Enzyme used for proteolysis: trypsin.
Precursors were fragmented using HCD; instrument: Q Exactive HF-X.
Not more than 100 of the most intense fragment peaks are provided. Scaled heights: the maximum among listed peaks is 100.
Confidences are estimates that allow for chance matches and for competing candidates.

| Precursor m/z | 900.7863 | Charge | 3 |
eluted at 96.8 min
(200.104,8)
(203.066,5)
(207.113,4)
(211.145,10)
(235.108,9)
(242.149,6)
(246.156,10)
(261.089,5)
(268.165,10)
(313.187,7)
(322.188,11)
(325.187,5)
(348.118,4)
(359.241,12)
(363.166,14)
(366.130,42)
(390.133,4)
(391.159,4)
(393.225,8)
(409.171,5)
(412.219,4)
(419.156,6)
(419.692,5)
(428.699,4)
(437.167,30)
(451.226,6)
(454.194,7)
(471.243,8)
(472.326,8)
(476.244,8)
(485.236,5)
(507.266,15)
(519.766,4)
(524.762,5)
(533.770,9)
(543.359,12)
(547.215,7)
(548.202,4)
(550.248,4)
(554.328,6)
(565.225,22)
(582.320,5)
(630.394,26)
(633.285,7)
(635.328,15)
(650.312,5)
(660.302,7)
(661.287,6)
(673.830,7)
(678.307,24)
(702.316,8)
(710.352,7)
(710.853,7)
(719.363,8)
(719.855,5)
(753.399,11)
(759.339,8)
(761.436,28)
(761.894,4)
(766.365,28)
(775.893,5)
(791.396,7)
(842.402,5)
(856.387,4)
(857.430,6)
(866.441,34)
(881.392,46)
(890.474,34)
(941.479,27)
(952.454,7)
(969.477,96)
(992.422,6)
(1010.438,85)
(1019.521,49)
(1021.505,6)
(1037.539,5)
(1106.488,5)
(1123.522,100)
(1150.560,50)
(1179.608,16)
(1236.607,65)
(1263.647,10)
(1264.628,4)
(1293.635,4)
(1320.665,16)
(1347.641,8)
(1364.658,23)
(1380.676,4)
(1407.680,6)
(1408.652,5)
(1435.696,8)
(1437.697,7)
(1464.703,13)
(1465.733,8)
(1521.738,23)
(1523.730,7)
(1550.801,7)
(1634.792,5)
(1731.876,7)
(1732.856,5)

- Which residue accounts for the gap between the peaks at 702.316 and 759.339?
  gap=57.023; residue=glycine (G); residue mass=57.021

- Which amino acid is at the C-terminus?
  The residue is arginine (R).

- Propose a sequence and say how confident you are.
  {"TDTGRGNGPLPLGGSGLMEEMSALLAR": 0.99}

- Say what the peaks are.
  246.156 = y2+; 359.241 = y3+; 472.326 = y4+; 543.359 = y5+; 630.394 = y6+; 761.436 = y7+; 890.474 = y8+; 1019.521 = y9+; 1150.560 = y10+; 1263.647 = y11+; 1320.665 = y12+; 1407.680 = y13+; 1464.703 = y14+; 1521.738 = y15+; 1731.876 = y17+; 866.441 = y17++; 702.316 = b7+; 759.339 = b8+; 856.387 = b9+; 428.699 = b9++; 969.477 = b10+; 485.236 = b10++; 533.770 = b11++; 1179.608 = b12+; 1293.635 = b14+; 1380.676 = b15+; 1437.697 = b16+; 719.363 = b16++; 1550.801 = b17+; 775.893 = b17++; 857.430 = y17-H2O++; 419.692 = b9-H2O++; 952.454 = b10-NH3+; 476.244 = b10-H2O++; 524.762 = b11-H2O++; 710.352 = b16-H2O++; 710.853 = b16-NH3++; 1106.488 = b23-NH3++; 941.479 = a10+; 211.145 = internal-PL; 261.089 = internal-ME; 268.165 = internal-GPL; 325.187 = internal-PLGG; 390.133 = internal-MEE; 412.219 = internal-PLGGS; 419.156 = internal-EMSA
Looks chimeric with: SDYAQLLEDMQNAFR, charge 2, m/z 900.91; its peaks: 203.066 = b2+; 322.188 = y2+; 366.130 = b3+; 393.225 = y3+; 437.167 = b4+; 507.266 = y4+; 565.225 = b5+; 635.328 = y5+; 678.307 = b6+; 766.365 = y6+; 791.396 = b7+; 881.392 = y7+; 1010.438 = y8+; 1123.522 = y9+; 1236.607 = y10+; 1364.658 = y11+; 1435.696 = y12+